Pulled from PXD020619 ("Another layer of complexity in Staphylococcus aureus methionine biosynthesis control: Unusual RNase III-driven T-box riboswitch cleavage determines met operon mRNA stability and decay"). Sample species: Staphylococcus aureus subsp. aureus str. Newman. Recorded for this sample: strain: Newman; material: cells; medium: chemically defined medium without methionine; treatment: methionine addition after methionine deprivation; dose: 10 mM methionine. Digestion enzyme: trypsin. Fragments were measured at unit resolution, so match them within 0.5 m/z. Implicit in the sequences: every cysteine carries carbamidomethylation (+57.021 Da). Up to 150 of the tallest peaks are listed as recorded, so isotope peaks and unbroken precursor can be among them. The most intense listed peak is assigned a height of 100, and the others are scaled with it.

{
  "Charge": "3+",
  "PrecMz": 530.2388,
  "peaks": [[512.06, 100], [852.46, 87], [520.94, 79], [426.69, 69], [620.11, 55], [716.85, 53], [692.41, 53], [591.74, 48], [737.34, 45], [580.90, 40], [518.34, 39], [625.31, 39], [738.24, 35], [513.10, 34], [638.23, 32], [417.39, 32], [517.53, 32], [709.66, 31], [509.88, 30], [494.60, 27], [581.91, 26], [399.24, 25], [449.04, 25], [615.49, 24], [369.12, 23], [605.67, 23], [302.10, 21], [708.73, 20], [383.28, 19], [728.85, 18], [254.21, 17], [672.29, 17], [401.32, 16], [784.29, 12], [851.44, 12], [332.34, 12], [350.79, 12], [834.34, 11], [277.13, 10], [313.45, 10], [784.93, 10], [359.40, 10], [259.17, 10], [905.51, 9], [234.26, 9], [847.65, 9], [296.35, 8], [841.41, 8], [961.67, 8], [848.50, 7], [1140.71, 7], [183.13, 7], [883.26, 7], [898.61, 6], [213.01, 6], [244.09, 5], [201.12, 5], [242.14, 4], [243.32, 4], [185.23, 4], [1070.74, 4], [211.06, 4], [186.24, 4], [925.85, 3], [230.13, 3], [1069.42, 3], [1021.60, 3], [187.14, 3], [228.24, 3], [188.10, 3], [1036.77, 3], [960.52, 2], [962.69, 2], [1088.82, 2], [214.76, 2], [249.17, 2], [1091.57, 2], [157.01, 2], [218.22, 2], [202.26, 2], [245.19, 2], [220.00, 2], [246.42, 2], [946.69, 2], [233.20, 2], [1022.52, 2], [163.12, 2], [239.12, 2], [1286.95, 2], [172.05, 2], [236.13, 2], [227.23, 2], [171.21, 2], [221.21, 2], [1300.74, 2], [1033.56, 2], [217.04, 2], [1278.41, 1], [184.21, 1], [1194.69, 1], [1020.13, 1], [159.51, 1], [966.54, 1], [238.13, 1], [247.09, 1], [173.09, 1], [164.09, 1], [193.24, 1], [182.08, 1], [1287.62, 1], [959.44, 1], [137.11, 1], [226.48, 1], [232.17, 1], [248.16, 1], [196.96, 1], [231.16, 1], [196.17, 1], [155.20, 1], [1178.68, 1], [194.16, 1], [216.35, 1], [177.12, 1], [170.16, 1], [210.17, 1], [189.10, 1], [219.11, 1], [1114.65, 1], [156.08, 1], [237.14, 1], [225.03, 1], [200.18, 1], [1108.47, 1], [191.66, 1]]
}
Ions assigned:
302.10: y2
692.41: y6
852.46: y7
426.69: y7 2+
512.06: y9 2+
591.74: y10 2+
716.85: y12 2+
157.01: b2
244.09: b3
638.23: b6
737.34: b7
369.12: b7 2+
1069.42: b10
834.34: y7-H2O
449.04: b8 2+ or y3
708.73: b13-H2O 2+ or y12-NH3 2+
Peptide: GVSYCAVCDGAFFK(+8.01) (confidence 0.99)
Chemical formula: C64[13C]6H101N15[15N]2O21S2
Monoisotopic mass: 1587.6941 Da
Backbone bonds with an ion: 9 of 13
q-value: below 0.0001
Protein's organism: Staphylococcus aureus
Residues whose order the peaks leave open: G1-V2, D9-G10, A11-F12, F13-K14